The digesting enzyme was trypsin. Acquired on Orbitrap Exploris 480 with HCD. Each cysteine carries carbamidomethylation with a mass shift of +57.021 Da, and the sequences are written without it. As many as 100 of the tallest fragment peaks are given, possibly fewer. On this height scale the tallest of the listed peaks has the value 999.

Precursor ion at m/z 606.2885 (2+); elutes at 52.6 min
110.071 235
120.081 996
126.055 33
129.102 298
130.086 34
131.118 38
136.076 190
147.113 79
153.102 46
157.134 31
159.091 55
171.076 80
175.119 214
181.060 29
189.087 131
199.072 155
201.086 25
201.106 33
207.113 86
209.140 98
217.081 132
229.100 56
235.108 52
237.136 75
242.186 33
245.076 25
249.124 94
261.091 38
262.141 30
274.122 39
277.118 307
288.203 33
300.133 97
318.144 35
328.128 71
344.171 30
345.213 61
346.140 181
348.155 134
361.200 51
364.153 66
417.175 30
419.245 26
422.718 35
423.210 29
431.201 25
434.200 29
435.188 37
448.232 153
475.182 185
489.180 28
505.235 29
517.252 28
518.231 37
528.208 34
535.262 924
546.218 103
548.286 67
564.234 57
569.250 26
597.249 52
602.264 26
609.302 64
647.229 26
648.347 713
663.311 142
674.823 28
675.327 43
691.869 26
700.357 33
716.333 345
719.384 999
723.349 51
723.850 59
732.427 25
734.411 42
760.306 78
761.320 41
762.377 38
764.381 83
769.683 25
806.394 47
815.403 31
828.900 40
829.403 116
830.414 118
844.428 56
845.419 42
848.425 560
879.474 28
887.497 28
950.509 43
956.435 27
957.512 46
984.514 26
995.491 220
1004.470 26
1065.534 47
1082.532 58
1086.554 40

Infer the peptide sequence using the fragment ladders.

Charge 2+ and m/z 606.2885 put the neutral mass of the precursor at 1210.562 Da.

Stepping through the y ions from the C-terminus, beginning from water plus a proton (19.018):
y1 175.119: +156.101 = R
y2 361.200: +186.081 = W
y3 448.232: +87.032 = S
y4 535.262: +87.030 = S
y5 648.347: +113.085 = L/I
y6 719.384: +71.037 = A
y7 848.425: +129.041 = E
y8 995.491: +147.066 = F
y9 1082.532: +87.041 = S
Last y -> MH+ (whole peptide): 129.04 = E

b-ion series, N-terminus onward, starting at 1.007 (a proton):
b2 217.081: +216.074 = a gap (could be D + T, or E + S, in either order)
b3 364.153: +147.072 = F
b5 564.234: +200.081 = a gap (could be A + E, in either order)

ESFEAISSWR matches; calculated mass 1210.562 Da. The mass differences alone cannot distinguish L from I.

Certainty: 99%
Assignments: 175.119: y_1; 361.200: y_2; 448.232: y_3; 535.262: y_4; 648.347: y_5; 719.384: y_6; 848.425: y_7; 995.491: y_8; 1082.532: y_9; 217.081: b_2; 364.153: b_3; 564.234: b_5; 344.171: y_2-NH3; 431.201: y_3-NH3; 517.252: y_4-H2O; 518.231: y_4-NH3; 830.414: y_7-H2O; 199.072: b_2-H2O; 346.140: b_3-H2O; 475.182: b_4-H2O; 546.218: b_5-H2O; 189.087: a_2; 201.086: EA internal; 207.113: SF-CO internal; 235.108: SF internal; 249.124: FE-CO internal; 277.118: FE internal; 348.155: FEA internal; 435.188: SFEA internal; 120.081: immonium F; 159.091: immonium W